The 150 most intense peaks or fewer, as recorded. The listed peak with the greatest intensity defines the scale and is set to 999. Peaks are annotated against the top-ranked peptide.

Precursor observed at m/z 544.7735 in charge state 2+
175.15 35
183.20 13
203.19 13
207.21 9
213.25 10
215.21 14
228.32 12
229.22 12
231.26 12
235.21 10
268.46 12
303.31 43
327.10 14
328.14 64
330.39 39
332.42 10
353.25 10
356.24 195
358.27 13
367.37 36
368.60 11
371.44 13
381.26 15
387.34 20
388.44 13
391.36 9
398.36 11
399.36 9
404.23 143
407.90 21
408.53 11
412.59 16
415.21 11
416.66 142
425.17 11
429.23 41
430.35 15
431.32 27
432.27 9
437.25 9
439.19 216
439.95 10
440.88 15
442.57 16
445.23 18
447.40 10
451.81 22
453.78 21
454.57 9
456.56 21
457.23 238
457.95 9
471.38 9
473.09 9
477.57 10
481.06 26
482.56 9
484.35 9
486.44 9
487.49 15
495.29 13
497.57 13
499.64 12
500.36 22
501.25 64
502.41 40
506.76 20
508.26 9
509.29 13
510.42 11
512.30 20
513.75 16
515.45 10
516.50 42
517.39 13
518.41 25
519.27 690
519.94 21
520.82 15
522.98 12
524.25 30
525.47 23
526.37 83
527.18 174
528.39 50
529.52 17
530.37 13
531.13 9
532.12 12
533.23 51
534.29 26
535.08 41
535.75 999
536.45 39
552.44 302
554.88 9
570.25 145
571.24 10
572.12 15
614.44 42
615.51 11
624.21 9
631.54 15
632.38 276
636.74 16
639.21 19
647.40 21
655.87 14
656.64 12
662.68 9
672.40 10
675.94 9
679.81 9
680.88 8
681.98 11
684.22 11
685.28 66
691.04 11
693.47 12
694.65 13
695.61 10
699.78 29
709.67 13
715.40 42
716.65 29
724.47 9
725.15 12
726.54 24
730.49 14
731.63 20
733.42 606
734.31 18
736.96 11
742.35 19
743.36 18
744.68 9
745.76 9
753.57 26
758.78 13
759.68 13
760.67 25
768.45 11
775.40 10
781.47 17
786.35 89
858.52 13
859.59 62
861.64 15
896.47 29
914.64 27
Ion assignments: 175.15 (y1+ +R) | 303.31 (y2+ +Q) | 404.23 (y3+ +T) | 519.27 (y4+ +D) | 632.38 (y5+ +L) | 733.42 (y6+ +T) | 416.66 (y7++ +V) | 356.24 (b3+ +(-nh3)-C(cam)LV) | 457.23 (b4+ +T) | 570.25 (b5+ +L) | 685.28 (b6+ +D) | 786.35 (b7+ +T) | 501.25 (y4-H2O+) | 614.44 (y5-H2O+) | 715.40 (y6-H2O+) | 439.19 (b4-H2O+) | 896.47 (b8-H2O+) | 328.14 (a3+) | 429.23 (a4+) | 535.75 (p-H2O++) | 571.24 (b5+ isotope) | 615.51 (y5-H2O+ isotope) | 734.31 (y6+ isotope)
Candidate: (-nh3)-C(cam)LVTLDTQR
Conf.: 99%
Explained intensity: 62%
Bonds covered: 7 of 8
Organism: Mus musculus
Neutral mass: 1087.532 Da

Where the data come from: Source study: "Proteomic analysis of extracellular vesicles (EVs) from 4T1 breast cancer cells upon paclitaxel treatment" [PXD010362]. The sample derives from Mus musculus. Conditions of this sample: strain: 4T1; material: extracellular vesicles; treatment: vehicle (cremophor); time: 72 h; medium: EV-depleted medium with 5% FBS. Spectra from LTQ Orbitrap Elite. The fragment scans are low resolution (about ±0.5 m/z).